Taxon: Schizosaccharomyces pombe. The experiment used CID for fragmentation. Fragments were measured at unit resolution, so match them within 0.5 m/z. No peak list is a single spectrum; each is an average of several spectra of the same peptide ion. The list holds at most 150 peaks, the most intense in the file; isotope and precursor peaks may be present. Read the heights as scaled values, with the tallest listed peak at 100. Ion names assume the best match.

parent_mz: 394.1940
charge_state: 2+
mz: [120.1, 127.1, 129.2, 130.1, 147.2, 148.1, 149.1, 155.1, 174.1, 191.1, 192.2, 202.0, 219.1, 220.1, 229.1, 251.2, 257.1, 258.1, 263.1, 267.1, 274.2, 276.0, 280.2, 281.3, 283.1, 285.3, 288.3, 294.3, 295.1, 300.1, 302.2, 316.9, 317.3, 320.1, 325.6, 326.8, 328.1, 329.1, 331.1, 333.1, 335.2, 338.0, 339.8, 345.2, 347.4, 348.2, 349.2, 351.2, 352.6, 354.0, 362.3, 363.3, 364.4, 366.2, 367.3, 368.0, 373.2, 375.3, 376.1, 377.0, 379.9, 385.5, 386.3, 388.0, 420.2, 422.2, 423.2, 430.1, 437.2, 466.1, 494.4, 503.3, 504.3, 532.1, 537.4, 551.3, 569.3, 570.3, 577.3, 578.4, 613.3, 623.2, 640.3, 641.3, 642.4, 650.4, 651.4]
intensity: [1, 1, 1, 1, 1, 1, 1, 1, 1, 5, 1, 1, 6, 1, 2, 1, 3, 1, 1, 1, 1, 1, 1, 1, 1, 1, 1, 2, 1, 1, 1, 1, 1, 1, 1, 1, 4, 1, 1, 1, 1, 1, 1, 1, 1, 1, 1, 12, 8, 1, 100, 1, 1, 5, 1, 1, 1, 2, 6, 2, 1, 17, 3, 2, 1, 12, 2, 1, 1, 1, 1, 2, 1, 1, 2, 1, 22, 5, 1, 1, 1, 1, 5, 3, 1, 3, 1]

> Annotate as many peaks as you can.
y3 +GFK 351.2, y4 +A 422.2, y5 +F 569.3, y6 +A 640.3, b2 +M[Oxidation]A 219.1, b3 +F 366.2, b6 +AGF 641.3, a2 191.1, prec-H2O^2 385.5, b3 M+1 367.3, y4 M+1 423.2, y5 M+1 570.3, b6 M+1 642.4

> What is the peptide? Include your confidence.
M[Oxidation]AFAGFK (confidence 99%)

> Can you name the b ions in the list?
b2, b3 and b6.

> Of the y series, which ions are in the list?
y3, y4, y5 and y6.

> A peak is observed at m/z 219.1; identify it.
It is b2 at m/z 219.1: the first 2 residues (MA), charge 1+.